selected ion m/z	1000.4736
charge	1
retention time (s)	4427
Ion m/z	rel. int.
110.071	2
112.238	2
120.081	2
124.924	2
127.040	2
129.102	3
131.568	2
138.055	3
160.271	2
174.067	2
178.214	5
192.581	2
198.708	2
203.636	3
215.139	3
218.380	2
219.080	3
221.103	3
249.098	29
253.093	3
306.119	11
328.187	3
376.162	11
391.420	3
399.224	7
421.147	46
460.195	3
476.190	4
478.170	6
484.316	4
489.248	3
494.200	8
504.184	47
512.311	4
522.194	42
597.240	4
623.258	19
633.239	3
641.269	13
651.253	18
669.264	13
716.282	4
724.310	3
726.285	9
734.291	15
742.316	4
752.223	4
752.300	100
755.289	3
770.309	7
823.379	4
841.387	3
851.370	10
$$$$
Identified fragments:
ion	m/z
b(2)	249.098
b(3)	306.119
b(4)	421.147
b(5)	522.194
b(6)	669.264
b(7)	770.309
b(5)-H2O	504.184
b(6)-H2O	651.253
b(7)-H2O	752.300
b(8)-H2O	851.370
a(2)	221.103
a(5)	494.200
a(6)	641.269
a(7)	742.316
H immonium	110.071
F immonium	120.081
Candidates: {"(-17.03)-QHGDTFTVL": "high"}
Modifications: cyclisation to pyroglutamate on the N-terminus
Share of listed intensity explained: 69%
Cleavages seen: 6 of 8
Protein match: Cytochrome P450 7B1 (CYP7B1, O75881)
Protein positions: 76-84
Organism: Homo sapiens
Observed mass: 999.466 Da
Stretches of unproven order: Q1-H2, V8-L9

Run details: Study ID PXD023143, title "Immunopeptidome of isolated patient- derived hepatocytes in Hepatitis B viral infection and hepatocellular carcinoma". Sample source (organism): Homo sapiens. Sample details: extract: HLA-I bound peptides (immunoprecipitation). No protease step here; the peptides were measured undigested. Setup: Orbitrap Fusion Lumos, HCD.